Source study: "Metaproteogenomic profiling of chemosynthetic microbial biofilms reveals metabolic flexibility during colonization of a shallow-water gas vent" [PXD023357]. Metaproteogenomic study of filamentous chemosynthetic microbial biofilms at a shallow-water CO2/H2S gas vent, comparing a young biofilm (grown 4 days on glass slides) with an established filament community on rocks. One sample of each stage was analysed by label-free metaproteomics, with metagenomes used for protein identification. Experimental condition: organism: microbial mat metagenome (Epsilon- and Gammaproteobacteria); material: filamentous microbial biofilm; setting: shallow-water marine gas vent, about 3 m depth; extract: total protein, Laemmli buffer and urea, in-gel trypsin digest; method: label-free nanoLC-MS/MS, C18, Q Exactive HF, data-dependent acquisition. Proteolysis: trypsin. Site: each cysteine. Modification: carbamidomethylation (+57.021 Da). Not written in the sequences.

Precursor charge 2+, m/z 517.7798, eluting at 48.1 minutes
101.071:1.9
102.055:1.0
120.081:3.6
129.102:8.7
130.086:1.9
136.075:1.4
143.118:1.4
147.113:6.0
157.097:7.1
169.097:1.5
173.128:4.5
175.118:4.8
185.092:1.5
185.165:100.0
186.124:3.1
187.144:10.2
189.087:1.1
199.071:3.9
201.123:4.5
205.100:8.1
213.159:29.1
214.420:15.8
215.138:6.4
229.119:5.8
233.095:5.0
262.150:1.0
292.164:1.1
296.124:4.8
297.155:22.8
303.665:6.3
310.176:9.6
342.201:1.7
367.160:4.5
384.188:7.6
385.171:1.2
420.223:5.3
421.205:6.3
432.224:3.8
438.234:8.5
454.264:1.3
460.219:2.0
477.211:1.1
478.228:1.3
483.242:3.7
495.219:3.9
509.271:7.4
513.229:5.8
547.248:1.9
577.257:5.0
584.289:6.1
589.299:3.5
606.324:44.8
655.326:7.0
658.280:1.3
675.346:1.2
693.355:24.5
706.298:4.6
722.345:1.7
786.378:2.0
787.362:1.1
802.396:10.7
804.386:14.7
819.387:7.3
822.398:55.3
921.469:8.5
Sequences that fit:
- LVESPAQYK [99%]
PTMs: none
Error: +0.6 ppm
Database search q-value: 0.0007
Neutral mass: 1033.545 Da
Residues whose order the peaks leave open: none
Peaks accounted for:
| m/z | ion |
|---|---|
| 101.071 | imm(Q) |
| 102.055 | imm(E) |
| 129.102 | y1-H2O |
| 130.086 | y1-NH3 |
| 136.075 | imm(Y) |
| 147.113 | y1 |
| 157.097 | SP-CO internal |
| 169.097 | PA internal |
| 185.092 | SP internal |
| 185.165 | a2 |
| 201.123 | VE-CO internal |
| 213.159 | b2 |
| 229.119 | VE internal |
| 292.164 | y2-H2O |
| 297.155 | PAQ internal |
| 303.665 | y5++ |
| 310.176 | y2 |
| 342.201 | b3 |
| 384.188 | SPAQ internal |
| 385.171 | ESPA internal |
| 420.223 | y3-H2O |
| 421.205 | y3-NH3 |
| 438.234 | y3 |
| 460.219 | PAQY internal |
| 509.271 | y4 |
| 589.299 | y5-NH3 |
| 606.324 | y5 |
| 675.346 | y6-H2O |
| 693.355 | y6 |
| 804.386 | y7-H2O |
| 822.398 | y7 |
| 921.469 | y8 |